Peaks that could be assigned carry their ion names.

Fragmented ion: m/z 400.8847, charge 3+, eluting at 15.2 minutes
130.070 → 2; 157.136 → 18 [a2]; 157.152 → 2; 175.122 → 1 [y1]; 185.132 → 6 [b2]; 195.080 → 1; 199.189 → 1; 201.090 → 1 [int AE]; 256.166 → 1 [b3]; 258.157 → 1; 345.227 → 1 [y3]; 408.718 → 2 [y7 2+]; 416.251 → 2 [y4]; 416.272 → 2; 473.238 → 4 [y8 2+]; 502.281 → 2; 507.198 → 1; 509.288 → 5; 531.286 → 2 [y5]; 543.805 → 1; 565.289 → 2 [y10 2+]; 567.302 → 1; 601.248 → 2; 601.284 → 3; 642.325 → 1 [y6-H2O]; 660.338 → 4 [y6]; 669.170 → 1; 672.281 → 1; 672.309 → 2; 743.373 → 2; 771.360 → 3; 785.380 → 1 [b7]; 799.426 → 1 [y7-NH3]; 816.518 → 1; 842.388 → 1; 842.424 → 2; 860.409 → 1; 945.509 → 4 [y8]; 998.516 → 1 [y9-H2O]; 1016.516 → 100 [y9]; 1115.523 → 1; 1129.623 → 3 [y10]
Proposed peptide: AIAEREDAVAR
Confidence: 0.99
Modifications: none | Calculated monoisotopic mass: 1199.6258 Da | Error: +5.3 ppm | Intensity explained: 80% | Bond coverage: 9 of 10 | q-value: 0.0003 | Measured neutral mass: 1199.632 Da

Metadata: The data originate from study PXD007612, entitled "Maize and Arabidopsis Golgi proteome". Species in the dataset: Arabidopsis thaliana and Zea mays. The sample was digested using trypsin. Mass spectrometer used: TripleTOF 5600.